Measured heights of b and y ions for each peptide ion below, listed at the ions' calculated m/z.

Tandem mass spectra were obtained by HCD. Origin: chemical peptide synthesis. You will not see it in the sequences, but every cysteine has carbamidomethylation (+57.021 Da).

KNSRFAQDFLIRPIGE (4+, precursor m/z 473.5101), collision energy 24
(148.060, 21) "y1"
(205.082, 24) "y2"
(316.495, 1) "b8^3"
(342.706, 4) "y6^2"
(399.248, 3) "y7^2"
(415.219, 7) "y4"
(416.725, 5) "b7^2"
(474.238, 100) "b8^2"
(492.941, 25) "b12^3"
(525.291, 6) "b13^3"
(547.773, 100) "b9^2"
(562.986, 82) "b14^3"
(571.320, 26) "y5"
(581.993, 82) "b15^3"
(604.315, 34) "b10^2"
(684.404, 46) "y6"
(797.488, 9) "y7"

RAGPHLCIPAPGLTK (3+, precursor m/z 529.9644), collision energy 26
(147.113, 6) "y1"
(248.160, 9) "y2"
(260.143, 25) "b5^2"
(316.685, 22) "b6^2"
(342.208, 16) "y7^2"
(396.700, 78) "b7^2"
(453.242, 47) "b8^2"
(515.319, 28) "y5"
(519.279, 31) "b5"
(537.287, 12) "b10^2"
(586.356, 3) "y6"
(614.324, 12) "b12^2"
(632.363, 9) "b6"
(670.866, 6) "b13^2"
(683.409, 100) "y7"
(721.390, 3) "b14^2"
(792.393, 6) "b7"
(796.493, 12) "y8"
(905.477, 12) "b8"
(956.523, 16) "y9"
(1069.607, 3) "y10"

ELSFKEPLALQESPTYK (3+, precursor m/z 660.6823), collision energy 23
(147.113, 6) "y1"
(243.134, 22) "b2"
(254.642, 1) "y4^2"
(298.158, 1) "y5^2"
(310.176, 6) "y2"
(330.166, 4) "b3"
(411.224, 4) "y3"
(416.216, 4) "b7^2"
(426.709, 30) "y7^2"
(472.758, 5) "b8^2"
(483.251, 47) "y8^2"
(508.277, 51) "y4"
(518.769, 7) "y9^2"
(564.819, 12) "b10^2"
(595.309, 56) "y5"
(605.329, 3) "b5"
(623.838, 5) "y11^2"
(628.848, 8) "b11^2"
(688.359, 1) "y12^2"
(693.369, 6) "b12^2"
(724.351, 100) "y6"
(734.372, 7) "b6"
(752.406, 5) "y13^2"
(825.940, 7) "y14^2"
(831.425, 3) "b7"
(852.410, 98) "y7"
(869.457, 48) "y15^2"
(925.999, 2) "y16^2"
(944.509, 12) "b8"
(965.494, 27) "y8"
(1015.546, 46) "b9"
(1036.531, 17) "y9"
(1128.630, 12) "b10"
(1246.668, 4) "y11"

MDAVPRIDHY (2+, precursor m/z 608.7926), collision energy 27
(182.081, 16) "y1"
(247.075, 23) "b2"
(318.112, 64) "b3"
(319.140, 11) "y2"
(400.706, 10) "y6^2"
(417.180, 7) "b4"
(450.240, 5) "y7^2"
(485.759, 35) "y8^2"
(518.256, 29) "b9^2"
(543.272, 9) "y9^2"
(703.352, 2) "y5"
(800.405, 100) "y6"
(898.445, 27) "b8"
(899.473, 15) "y7"
(970.510, 23) "y8"
(1035.504, 10) "b9"
(1085.537, 17) "y9"

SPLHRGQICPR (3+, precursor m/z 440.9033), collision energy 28
(185.092, 12) "b2"
(272.172, 2) "y2"
(296.172, 1) "b5^2"
(298.176, 2) "b3"
(388.712, 3) "b7^2"
(432.202, 4) "y3"
(435.235, 15) "b4"
(443.737, 15) "y7^2"
(445.254, 1) "b8^2"
(512.267, 99) "y8^2"
(525.269, 1) "b9^2"
(545.286, 3) "y4"
(568.809, 100) "y9^2"
(573.795, 4) "b10^2"
(617.335, 18) "y10^2"
(730.366, 3) "y6"

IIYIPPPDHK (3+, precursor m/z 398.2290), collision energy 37
(147.113, 20) "y1"
(227.175, 100) "b2"
(284.172, 74) "y2"
(297.156, 13) "y5^2"
(345.682, 14) "y6^2"
(390.239, 60) "b3"
(399.199, 13) "y3"
(496.251, 60) "y4"
(503.323, 4) "b4"
(593.304, 99) "y5"
(690.357, 36) "y6"

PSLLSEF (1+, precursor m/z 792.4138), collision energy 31
(185.092, 30) "b2"
(295.129, 5) "y2"
(298.176, 100) "b3"
(382.161, 5) "y3"
(411.260, 28) "b4"
(495.245, 3) "y4"
(498.292, 9) "b5"
(627.335, 8) "b6"

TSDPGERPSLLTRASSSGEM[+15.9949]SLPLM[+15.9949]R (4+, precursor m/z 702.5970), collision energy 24
(175.119, 2) "y1"
(189.087, 9) "b2"
(266.649, 15) "y4^2"
(304.114, 9) "b3"
(323.191, 2) "y5^2"
(435.238, 2) "y3"
(440.225, 7) "y7^2"
(532.291, 100) "y4"
(643.648, 4) "b19^3"
(645.375, 4) "y5"
(692.660, 17) "b20^3"
(721.671, 11) "b21^3"
(732.407, 13) "y6"
(759.366, 4) "b22^3"
(803.074, 4) "y22^3"
(828.421, 4) "b16^2"
(829.411, 4) "b24^3"
(835.425, 26) "y23^3"
(871.937, 4) "b17^2"
(873.767, 13) "y24^3"
(879.443, 4) "y7"
(900.448, 4) "b18^2"
(964.969, 22) "b19^2"
(1038.487, 6) "b20^2"
(1082.003, 15) "b21^2"
(1138.545, 4) "b22^2"